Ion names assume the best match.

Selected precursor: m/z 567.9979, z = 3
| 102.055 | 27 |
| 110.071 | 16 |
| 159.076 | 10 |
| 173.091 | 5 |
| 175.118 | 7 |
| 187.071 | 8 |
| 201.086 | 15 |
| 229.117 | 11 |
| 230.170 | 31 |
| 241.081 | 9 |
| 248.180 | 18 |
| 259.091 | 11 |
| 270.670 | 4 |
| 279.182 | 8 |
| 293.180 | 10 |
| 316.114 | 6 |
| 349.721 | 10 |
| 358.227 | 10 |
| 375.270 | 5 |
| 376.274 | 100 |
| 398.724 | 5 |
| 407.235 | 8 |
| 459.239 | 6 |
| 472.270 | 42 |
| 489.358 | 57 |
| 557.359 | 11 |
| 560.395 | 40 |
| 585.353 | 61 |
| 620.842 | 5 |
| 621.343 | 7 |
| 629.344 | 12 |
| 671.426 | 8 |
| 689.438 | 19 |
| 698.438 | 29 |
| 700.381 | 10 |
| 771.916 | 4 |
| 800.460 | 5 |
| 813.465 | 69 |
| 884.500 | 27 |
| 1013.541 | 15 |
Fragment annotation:
  376.274 y1 +K(tmt)
  489.358 y2 +L
  560.395 y3 +A
  689.438 y4 +E
  358.227 b1 +(tmt)-Q
  472.270 b2 +N
  585.353 b3 +L
  698.438 b4 +L
  813.465 b5 +D
  884.500 b6 +A
  1013.541 b7 +E
  671.426 y4-H2O
  557.359 a3
  159.076 internal DA-CO
  173.091 internal AE-CO
  187.071 internal DA
  201.086 internal AE
  229.117 internal LD
  241.081 internal EE-H2O
  259.091 internal EE
  316.114 internal DAE
  102.055 imm E
  230.170 tag ion
Candidates:
  (tmt)-QNLLDAEEALK(tmt) - 99%
PTMs: a TMT 6/10/11-plex tag on the N-terminus and a TMT 6/10/11-plex tag on K11; Monoisotopic mass: 1700.9714 Da; Precursor mass error: +0.2 ppm; Bonds covered: 10 of 10; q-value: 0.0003; Species: Gallus gallus; Order not shown by the fragments: none

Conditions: The specimen is from Gallus gallus. Sample details: strain: specific-pathogen-free chicken; material: bursa of Fabricius; fraction: 5. Protease used: trypsin. The fragmentation method was HCD, and the measurements were made on Q Exactive Plus.